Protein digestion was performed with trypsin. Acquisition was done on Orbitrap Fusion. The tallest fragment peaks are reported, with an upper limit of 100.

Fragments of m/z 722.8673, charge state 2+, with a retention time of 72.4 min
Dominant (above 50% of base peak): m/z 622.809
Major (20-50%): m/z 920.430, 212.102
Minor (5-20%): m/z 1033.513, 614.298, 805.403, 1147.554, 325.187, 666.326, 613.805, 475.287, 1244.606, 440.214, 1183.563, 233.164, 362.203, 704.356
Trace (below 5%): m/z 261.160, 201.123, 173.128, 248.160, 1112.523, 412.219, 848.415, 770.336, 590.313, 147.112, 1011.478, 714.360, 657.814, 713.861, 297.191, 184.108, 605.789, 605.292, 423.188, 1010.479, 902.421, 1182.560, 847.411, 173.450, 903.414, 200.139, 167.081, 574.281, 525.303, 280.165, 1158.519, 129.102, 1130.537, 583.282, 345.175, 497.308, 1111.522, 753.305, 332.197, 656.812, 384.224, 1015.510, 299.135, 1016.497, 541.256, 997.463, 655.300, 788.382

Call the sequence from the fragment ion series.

The neutral mass of the precursor (m/z 722.8673, 2+) is 1443.720 Da.

The y-ion series, read from the C-terminus, with a start of 19.018 (water plus a proton):
y1 147.112: +128.094 = K
y2 248.160: +101.048 = T
y3 362.203: +114.043 = N
y4 475.287: +113.084 = L/I
y5 590.313: +115.026 = D
y6 704.356: +114.043 = N
y7 805.403: +101.047 = T
y8 920.430: +115.027 = D
y9 1033.513: +113.083 = L/I
y10 1147.554: +114.041 = N
y11 1244.606: +97.052 = P
Remainder from the last y ion to MH+: 200.12 = a gap, perhaps L/I + S, or T + V

b ions in order from the N-terminus, measured from a proton (1.007):
b2 201.123: +200.116 = a gap, perhaps L/I + S, or T + V
b4 412.219: +211.096 = a gap, perhaps N + P
b5 525.303: +113.084 = L/I

That gives <gap 200.116>PNLDTNDLNTK; these steps do not settle the rest. Any L could be I.

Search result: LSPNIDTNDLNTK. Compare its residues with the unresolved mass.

200.116 Da is LS, whose residues add up to 200.116.
Calculated mass 1443.721 Da; observed 1443.720 Da.

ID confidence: very high, 99%
Peak labels: 129.102 y(1)-18, 147.112 y(1), 173.128 a(2), 184.108 internal PN-28, 201.123 b(2), 212.102 internal PN, 248.160 y(2), 280.165 b(3)-18, 299.135 internal SPN, 325.187 internal PNI, 345.175 y(3)-17, 362.203 y(3), 384.224 a(4), 412.219 b(4), 440.214 internal PNID, 475.287 y(4), 497.308 a(5), 525.303 b(5), 574.281 y(10)^2, 590.313 y(5), 613.805 y(11)-18^2, 614.298 y(11)-17^2, 622.809 y(11)^2, 655.300 internal PNIDTN, 657.814 y(12)-17^2, 666.326 y(12)^2, 704.356 y(6), 713.861 p-18^2, 714.360 p-17^2, 788.382 y(7)-17, 805.403 y(7), 902.421 y(8)-18, 903.414 y(8)-17, 920.430 y(8), 1015.510 y(9)-18, 1016.497 y(9)-17, 1033.513 y(9), 1130.537 y(10)-17, 1147.554 y(10), 1244.606 y(11)
Further peaks fit a co-eluting peptide: IFATYTQEQVDK [z=2] - 261.160 b(2), 332.197 b(3), 847.411 y(7), 1010.479 y(8), 1111.522 y(9), 1182.560 y(10)